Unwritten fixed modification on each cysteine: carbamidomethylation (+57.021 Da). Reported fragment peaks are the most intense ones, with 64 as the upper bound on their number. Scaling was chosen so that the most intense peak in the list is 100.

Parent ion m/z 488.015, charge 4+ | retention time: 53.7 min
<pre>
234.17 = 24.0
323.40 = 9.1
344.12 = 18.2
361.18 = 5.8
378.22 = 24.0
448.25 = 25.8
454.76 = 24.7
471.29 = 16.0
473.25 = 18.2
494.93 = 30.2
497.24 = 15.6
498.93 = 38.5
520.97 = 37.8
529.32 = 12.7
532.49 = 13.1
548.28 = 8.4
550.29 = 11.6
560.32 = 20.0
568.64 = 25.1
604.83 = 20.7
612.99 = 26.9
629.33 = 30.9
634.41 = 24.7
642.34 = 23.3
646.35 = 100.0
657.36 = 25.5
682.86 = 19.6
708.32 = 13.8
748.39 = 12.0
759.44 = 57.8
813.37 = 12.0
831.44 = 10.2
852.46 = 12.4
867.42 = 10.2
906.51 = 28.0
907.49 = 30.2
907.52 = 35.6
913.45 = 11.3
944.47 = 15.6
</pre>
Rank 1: LDDKLGTSNVFIVDKER 90%
Chemical formula: C85H141N23O29
Share of listed intensity explained: 34%
Residues the ladder does not order: L1-L5, T7-S8, V13-R17
Ion assignments:
<pre>
234.17 = 24.0 (?)
323.40 = 9.1 (?)
344.12 = 18.2 (?)
361.18 = 5.8 (?)
378.22 = 24.0 (?)
448.25 = 25.8 (?)
454.76 = 24.7 (?)
471.29 = 16.0 (?)
473.25 = 18.2 (?)
494.93 = 30.2 (?)
497.24 = 15.6 (?)
498.93 = 38.5 (?)
520.97 = 37.8 (?)
529.32 = 12.7 (?)
532.49 = 13.1 (?)
548.28 = 8.4 (?)
550.29 = 11.6 (?)
560.32 = 20.0 (y_9++)
568.64 = 25.1 (?)
604.83 = 20.7 (?)
612.99 = 26.9 (?)
629.33 = 30.9 (y_5-NH3+)
634.41 = 24.7 (?)
642.34 = 23.3 (b_6+)
646.35 = 100.0 (y_5+)
657.36 = 25.5 (?)
682.86 = 19.6 (y_12++)
708.32 = 13.8 (?)
748.39 = 12.0 (?)
759.44 = 57.8 (y_6+)
813.37 = 12.0 (?)
831.44 = 10.2 (?)
852.46 = 12.4 (y_15-NH3++)
867.42 = 10.2 (?)
906.51 = 28.0 (y_7+)
907.49 = 30.2 (?)
907.52 = 35.6 (?)
913.45 = 11.3 (?)
944.47 = 15.6 (b_9+)
</pre>

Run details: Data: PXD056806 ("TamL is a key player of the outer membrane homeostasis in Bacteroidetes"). Sample source (organism): Flavobacterium johnsoniae. Sample conditions: medium: CYE medium. The proteins had been digested by trypsin. Instrument | timsTOF Pro.